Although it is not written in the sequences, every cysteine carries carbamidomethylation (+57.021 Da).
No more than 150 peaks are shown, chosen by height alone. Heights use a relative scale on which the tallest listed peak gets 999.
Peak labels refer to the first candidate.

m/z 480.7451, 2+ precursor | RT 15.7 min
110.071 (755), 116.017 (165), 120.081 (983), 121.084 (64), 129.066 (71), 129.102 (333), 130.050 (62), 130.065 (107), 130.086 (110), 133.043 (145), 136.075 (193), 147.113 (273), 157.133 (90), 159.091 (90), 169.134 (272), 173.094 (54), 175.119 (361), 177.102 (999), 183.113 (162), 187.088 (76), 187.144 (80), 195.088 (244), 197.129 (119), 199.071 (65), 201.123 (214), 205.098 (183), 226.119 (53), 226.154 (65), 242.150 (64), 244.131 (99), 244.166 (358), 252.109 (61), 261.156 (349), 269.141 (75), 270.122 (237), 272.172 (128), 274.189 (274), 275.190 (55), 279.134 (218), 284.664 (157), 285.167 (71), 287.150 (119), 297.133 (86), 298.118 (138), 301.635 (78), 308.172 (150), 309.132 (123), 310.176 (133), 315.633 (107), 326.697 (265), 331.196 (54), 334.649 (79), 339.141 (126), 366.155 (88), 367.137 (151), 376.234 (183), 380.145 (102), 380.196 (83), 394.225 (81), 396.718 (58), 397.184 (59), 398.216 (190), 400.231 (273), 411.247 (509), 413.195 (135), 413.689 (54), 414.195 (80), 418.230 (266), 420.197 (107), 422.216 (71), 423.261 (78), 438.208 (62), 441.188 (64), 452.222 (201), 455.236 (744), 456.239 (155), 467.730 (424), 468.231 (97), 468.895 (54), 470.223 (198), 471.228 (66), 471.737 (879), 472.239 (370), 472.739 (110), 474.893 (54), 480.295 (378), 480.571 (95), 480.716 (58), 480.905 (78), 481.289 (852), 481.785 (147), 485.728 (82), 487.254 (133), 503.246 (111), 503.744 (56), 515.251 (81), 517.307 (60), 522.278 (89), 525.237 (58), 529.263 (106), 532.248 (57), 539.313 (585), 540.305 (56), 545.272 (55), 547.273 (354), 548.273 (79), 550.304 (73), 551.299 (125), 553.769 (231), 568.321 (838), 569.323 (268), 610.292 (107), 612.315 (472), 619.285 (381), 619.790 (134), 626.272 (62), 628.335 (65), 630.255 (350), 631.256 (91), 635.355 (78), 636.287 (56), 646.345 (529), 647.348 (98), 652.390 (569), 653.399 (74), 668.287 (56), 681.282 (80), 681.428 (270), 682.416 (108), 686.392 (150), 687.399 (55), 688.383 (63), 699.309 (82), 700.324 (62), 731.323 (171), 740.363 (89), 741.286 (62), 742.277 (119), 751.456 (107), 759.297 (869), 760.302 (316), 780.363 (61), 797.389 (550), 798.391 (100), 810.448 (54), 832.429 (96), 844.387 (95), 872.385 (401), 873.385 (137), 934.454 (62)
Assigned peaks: y1-H2O = 129.102; y1-NH3 = 130.086; y1 = 147.113; Imm-W = 159.091; y2-H2O = 226.154; y2 = 244.166; a2 = 287.150; b2-H2O = 297.133; b2-NH3 = 298.118; y3 = 331.196; b3-NH3 = 397.184; y4 = 418.230; parent-H2O²⁺ = 471.737; parent-H2O²⁺ isotope = 472.239; parent-H2O²⁺ 2nd isotope = 472.739; y5-H2O = 529.263; y5 = 547.273; y5 isotope = 548.273; y6-H2O = 628.335; y6 = 646.345; y6 isotope = 647.348; b6-H2O = 699.309; y7 = 832.429
Assignment: QWVESSPK
Match confidence: 99%
Close rivals: none found
Modified residues: none
Elemental formula: C43H65N11O14
Mass error: +4.6 ppm
Neutral mass: 959.476 Da
Order not shown by the fragments: none

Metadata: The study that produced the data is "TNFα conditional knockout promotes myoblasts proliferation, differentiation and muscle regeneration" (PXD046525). Species of origin: Mus musculus. Protease for the digest: trypsin. Instrument = Orbitrap Exploris 480; fragmentation = HCD.